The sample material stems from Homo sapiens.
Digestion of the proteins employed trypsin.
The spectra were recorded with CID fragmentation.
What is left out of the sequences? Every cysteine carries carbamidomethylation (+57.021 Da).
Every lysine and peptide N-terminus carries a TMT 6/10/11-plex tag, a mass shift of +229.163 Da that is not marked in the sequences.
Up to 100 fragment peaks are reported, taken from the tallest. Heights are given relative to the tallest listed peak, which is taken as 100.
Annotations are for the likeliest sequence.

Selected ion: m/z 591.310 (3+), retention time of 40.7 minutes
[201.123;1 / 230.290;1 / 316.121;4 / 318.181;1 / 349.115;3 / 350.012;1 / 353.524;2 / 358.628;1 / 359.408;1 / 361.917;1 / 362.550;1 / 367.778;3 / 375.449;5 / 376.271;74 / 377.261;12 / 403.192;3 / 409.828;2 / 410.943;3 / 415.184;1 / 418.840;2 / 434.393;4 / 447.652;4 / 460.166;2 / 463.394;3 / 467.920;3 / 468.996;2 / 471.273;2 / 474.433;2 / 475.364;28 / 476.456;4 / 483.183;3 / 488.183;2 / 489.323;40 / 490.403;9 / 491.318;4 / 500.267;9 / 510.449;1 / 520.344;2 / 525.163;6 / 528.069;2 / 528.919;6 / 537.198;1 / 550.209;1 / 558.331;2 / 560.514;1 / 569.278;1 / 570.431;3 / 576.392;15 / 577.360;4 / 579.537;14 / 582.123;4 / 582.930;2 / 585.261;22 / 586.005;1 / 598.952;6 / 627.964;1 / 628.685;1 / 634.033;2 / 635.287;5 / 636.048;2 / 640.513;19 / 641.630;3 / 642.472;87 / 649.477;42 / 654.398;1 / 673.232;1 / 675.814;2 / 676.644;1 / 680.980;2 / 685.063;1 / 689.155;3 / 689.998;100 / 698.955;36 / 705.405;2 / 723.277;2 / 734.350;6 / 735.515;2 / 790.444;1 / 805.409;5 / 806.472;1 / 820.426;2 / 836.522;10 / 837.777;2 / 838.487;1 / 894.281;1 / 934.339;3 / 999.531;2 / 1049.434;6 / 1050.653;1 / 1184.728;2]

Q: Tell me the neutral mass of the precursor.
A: It comes to 1770.908 Da, via (m/z − 1.00728) × 3.

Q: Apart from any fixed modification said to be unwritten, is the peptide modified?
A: No, there is none to report.

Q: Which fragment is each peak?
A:
mz,ion
376.271,y1 +K
576.392,y3 +TV
838.487,y5 +DF
635.287,b3 +NCM
734.350,b4 +V
805.409,b5 +A
1049.434,b7 +ED

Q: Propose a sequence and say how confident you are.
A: NCMVAEDFTVK - 99%

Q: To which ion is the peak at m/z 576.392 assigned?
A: Peak at m/z 576.392, assigned y3: the last 3 residues (TVK), charge 1+.

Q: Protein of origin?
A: Insulin-like growth factor 1 receptor (IGF1R, P08069), residues 1140 to 1150.